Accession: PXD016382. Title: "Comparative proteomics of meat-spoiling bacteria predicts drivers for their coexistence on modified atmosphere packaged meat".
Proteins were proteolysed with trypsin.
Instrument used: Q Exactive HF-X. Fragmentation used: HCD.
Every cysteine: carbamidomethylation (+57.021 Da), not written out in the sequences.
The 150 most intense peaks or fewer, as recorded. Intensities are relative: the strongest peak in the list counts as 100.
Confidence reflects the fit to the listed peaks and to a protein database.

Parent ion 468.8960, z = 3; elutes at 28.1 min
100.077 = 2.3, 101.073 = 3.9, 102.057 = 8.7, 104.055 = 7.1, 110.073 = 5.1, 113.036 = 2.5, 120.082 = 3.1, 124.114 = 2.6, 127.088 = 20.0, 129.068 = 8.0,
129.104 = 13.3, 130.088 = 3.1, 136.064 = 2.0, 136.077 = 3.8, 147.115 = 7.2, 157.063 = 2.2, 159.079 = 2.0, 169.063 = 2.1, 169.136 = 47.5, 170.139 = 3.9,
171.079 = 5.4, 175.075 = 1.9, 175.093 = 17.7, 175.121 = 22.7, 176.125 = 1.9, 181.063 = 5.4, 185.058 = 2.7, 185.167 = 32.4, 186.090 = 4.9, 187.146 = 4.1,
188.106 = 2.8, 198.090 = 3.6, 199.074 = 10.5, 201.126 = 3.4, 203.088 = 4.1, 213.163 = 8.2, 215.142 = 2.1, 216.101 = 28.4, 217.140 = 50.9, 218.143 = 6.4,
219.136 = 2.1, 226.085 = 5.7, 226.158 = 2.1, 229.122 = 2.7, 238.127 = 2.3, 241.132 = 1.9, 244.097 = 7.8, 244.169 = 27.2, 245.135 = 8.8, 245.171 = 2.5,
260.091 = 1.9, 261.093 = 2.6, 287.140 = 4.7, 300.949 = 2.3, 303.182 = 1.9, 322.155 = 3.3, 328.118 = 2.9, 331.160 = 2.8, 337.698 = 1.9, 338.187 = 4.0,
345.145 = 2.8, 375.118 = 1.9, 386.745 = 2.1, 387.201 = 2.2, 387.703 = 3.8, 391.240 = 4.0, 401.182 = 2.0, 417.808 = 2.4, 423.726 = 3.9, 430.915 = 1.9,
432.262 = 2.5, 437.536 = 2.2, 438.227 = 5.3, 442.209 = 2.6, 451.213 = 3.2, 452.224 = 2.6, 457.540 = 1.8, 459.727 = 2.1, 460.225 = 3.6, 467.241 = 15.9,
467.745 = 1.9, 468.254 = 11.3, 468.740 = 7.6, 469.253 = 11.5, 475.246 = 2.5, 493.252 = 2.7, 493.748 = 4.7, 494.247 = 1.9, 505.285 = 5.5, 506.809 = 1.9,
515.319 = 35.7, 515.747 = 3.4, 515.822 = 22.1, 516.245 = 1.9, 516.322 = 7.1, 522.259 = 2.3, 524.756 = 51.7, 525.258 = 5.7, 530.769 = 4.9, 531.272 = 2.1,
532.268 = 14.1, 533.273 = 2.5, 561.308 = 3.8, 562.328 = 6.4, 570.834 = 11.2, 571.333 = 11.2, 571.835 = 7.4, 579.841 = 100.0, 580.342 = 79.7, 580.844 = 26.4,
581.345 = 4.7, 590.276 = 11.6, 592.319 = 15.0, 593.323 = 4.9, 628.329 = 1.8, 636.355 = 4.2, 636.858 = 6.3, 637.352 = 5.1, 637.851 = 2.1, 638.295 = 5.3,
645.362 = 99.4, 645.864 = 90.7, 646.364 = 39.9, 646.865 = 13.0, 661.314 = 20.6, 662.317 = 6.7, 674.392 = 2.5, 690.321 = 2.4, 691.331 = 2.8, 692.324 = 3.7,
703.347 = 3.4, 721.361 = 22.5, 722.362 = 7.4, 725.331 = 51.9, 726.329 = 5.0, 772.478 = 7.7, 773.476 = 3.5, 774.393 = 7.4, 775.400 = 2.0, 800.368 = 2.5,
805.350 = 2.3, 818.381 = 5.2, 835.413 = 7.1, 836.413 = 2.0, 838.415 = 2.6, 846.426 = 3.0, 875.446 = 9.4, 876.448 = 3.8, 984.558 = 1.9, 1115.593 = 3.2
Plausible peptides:
- NETGQTIEGHYR: secure
Elemental formula: C58H89N19O22
Matched intensity: 14%
From protein: Transglutaminase family protein (RAK27_00225, A0AAW9JTR6)
Protein's organism: Carnobacterium maltaromaticum
Measured neutral mass: 1403.666 Da
Labelled peaks: imm Q = 101.073, imm E = 102.057, imm H = 110.073, imm Y = 136.077, y1 = 175.121, y1 isotope = 176.125, a2 = 216.101, b2-H2O = 226.085, y3 2+ = 238.127, b2 = 244.097, y5-H2O 2+ = 322.155, b3-NH3 = 328.118, y5 2+ = 331.160, y2 = 338.187, b3 = 345.145, y6 2+ = 387.703, y7 2+ = 438.227, y3 = 475.246, y8-H2O 2+ = 493.252, y8-NH3 2+ = 493.748, y8-NH3 2+ isotope = 494.247, y9-NH3 2+ = 522.259, y9 2+ = 530.769, y9 2+ isotope = 531.272, y4 = 532.268, y4 isotope = 533.273, y5 = 661.314, y5 isotope = 662.317, y6 = 774.393, y6 isotope = 775.400, y7 = 875.446, y7 isotope = 876.448
Probable co-eluting peptide: TNESNFPK, charge 2, m/z 468.73; its peaks: y1 = 147.115, y2 = 244.169, y3 = 391.240, y4 = 505.285, y5 = 592.319, y6 = 721.361